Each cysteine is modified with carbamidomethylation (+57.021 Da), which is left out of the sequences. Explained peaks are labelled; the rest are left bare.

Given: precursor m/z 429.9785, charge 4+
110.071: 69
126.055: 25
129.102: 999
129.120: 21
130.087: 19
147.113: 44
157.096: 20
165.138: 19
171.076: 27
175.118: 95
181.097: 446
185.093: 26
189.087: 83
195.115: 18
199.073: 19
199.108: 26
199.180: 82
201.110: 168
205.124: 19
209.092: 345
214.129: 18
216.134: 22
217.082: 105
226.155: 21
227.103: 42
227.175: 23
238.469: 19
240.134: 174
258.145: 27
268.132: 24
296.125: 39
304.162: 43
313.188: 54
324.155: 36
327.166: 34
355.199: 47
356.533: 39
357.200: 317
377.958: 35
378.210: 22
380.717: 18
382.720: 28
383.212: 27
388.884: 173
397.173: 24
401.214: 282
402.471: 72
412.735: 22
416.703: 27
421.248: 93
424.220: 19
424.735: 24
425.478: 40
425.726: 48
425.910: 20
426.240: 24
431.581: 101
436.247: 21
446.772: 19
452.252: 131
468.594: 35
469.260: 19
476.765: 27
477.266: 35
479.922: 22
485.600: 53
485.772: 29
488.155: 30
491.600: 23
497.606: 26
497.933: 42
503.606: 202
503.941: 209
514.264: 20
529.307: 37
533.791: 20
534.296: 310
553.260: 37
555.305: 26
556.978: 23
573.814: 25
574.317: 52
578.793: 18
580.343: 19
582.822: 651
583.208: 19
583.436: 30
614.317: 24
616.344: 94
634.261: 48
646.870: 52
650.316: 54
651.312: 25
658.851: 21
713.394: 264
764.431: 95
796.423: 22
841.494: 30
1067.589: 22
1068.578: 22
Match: unassigned

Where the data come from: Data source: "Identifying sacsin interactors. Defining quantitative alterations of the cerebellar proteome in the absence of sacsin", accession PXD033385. The study's record names Homo sapiens and Mus musculus. Conditions of this sample: strain: C57BL/6; material: cerebellum; genotype: wild type; extract: whole tissue lysate (8 M urea); method: Orbitrap Exploris 480. For digestion, trypsin was used. Fragmented by HCD.